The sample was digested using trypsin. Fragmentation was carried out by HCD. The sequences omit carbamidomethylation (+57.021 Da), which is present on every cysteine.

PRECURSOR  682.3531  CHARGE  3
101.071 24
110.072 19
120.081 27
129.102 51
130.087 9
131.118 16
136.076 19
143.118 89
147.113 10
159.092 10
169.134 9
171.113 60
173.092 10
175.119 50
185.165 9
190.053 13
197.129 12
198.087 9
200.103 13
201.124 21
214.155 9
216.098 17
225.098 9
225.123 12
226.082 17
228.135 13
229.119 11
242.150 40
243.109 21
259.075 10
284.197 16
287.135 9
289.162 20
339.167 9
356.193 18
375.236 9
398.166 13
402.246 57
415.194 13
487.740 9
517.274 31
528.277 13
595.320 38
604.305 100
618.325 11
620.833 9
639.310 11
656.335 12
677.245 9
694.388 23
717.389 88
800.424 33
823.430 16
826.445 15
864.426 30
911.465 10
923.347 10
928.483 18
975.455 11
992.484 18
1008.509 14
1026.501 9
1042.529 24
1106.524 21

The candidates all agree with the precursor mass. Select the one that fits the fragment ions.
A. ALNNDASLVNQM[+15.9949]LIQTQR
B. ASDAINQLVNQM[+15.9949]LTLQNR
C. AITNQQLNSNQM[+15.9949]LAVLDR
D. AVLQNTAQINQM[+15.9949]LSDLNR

Choose D, AVLQNTAQINQM[+15.9949]LSDLNR.

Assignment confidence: 99%
Fragment assignments: imm(Q) 101.07, a2 143.12, b2 171.11, internal TA 173.09, y1 175.12, internal NT-18 198.09, internal AQ 200.10, internal LS 201.12, internal LQ-28 214.16, internal NT 216.10, internal IN 228.14, internal DL 229.12, internal LQ 242.15, internal QN 243.11, b3 284.20, internal NTA 287.14, y2 289.16, internal LQN 356.19, y3 402.25, internal QNTA 415.19, y8-18^2 487.74, y4 517.27, y5 604.31, y6 717.39, y7-64 800.42, b8 826.45, y7 864.43, y8-64 928.48, y8-17 975.46, y8 992.48, y9-64 1042.53, y9 1106.52